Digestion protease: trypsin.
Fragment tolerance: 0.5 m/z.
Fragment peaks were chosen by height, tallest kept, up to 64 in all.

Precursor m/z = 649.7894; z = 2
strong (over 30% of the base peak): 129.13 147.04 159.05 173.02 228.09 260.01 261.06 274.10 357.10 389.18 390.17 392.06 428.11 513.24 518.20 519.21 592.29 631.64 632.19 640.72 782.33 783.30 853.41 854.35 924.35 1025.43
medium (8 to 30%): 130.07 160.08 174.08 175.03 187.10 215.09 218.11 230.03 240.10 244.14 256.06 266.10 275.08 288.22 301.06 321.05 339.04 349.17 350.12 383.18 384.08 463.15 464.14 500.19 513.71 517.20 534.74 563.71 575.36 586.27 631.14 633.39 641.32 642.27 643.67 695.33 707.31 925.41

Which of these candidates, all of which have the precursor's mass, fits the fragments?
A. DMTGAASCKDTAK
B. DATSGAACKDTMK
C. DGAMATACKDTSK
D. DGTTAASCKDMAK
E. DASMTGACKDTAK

Choose D, DGTTAASCKDMAK. The counts of b and y ions that match are 3 for A, 6 for B, 8 for C, 18 for D and 8 for E.

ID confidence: 99%
Ion assignments:
129.13,y1-H2O
147.04,y1
173.02,b2
218.11,y2
256.06,b3-H2O
274.10,b3
349.17,y3
357.10,b4-H2O
428.11,b5-H2O
464.14,y4
513.24,y10 2+
517.20,b6
563.71,y11 2+
586.27,b7-H2O
592.29,y5
640.72,prec-H2O 2+
695.33,y6
707.31,b8
782.33,y7
783.30,y7 M+1
853.41,y8
854.35,y8 M+1
924.35,y9
925.41,y9 M+1
1025.43,y10